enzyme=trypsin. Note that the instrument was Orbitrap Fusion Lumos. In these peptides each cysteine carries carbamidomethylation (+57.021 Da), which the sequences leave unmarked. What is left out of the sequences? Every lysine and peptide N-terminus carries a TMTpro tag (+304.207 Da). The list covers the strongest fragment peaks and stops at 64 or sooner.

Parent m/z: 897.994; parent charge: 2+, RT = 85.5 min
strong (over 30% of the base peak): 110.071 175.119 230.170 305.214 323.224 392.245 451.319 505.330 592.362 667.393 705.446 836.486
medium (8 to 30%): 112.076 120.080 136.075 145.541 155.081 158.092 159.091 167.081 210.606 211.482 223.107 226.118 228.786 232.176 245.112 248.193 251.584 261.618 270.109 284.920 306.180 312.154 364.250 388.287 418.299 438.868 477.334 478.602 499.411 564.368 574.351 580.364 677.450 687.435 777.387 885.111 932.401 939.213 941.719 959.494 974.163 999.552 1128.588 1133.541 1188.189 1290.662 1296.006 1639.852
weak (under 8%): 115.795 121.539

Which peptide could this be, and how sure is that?
SLSLMYESEK (0.99)

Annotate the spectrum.
y1 at 451.319, whole tag at 305.214, b3 at 592.362, b1 at 392.245, b4 at 705.446, b2 at 505.330, b5 at 836.486, y3 at 667.393, imm Y at 136.075, b6 at 999.552, y2 at 580.364, b3-18 at 574.351, b7 at 1128.588, y8 at 1290.662, a1 at 364.250, a4 at 677.450, b4-18 at 687.435, a3 at 564.368, y5 at 959.494, a2 at 477.334

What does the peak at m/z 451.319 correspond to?
The peak at m/z 451.319 comes from y1, that is, the last residue (K), charge 1+.

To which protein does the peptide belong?
Synaptosomal-associated protein 29 (Snap29, Q9ERB0), residues 63 to 72.

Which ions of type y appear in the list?
y1, y2, y3, y5 and y8.

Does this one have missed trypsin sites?
Count: 0.